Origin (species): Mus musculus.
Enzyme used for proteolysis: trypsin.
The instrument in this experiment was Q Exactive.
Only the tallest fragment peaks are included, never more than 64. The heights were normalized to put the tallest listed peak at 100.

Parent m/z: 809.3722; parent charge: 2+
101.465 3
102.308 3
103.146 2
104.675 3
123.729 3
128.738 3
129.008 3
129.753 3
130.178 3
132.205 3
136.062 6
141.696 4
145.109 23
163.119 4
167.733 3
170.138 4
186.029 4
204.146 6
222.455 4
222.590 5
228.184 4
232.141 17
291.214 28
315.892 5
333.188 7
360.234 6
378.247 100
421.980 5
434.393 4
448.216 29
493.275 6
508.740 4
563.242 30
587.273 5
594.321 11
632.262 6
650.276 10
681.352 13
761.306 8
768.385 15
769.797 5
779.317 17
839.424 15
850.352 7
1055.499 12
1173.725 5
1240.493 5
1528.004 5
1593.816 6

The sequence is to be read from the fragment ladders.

Converting the precursor at m/z 809.3722 (2+) to neutral mass gives 1616.730 Da.

The y series is read from the C-terminus and starts from water plus a proton (19.018):
y1 291.214: +272.196 = K(+144.10)
y2 378.247: +87.033 = S
y3 493.275: +115.028 = D
y4 594.321: +101.046 = T
y5 681.352: +87.031 = S
y6 768.385: +87.033 = S
y7 839.424: +71.039 = A
y9 1055.499: +216.075 = possibly D + T, or E + S
The whole peptide (MH+) lies 562.24 above the last y ion, matching a gap, not read here

With a proton (1.007) as the starting point, the b ladder from the N-terminus reads:
b1 232.141: +231.134 = S with the terminal +144.10
b2 333.188: +101.047 = T
b3 448.216: +115.028 = D
b4 563.242: +115.026 = D
b5 650.276: +87.034 = S
b6 779.317: +129.041 = E
b7 850.352: +71.035 = A
b 1240.493: +390.141 = a gap, not read here
Last b ion to whole peptide (MH+, less water): 359.23 = possibly K(+144.10) + S

The matched sequence, [iTRAQ4plex]-STDDSEASSTDSK[iTRAQ4plex], has a theoretical mass of 1616.726 Da.

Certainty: near certain
Peak labels:
* 291.214 = y1
* 378.247 = y2
* 493.275 = y3
* 594.321 = y4
* 681.352 = y5
* 768.385 = y6
* 839.424 = y7
* 1055.499 = y9
* 232.141 = b1
* 333.188 = b2
* 448.216 = b3
* 563.242 = b4
* 650.276 = b5
* 779.317 = b6
* 850.352 = b7
* 1240.493 = b11
* 360.234 = y2-H2O
* 632.262 = b5-H2O
* 761.306 = b6-H2O
* 204.146 = a1
* 145.109 = cleaved tag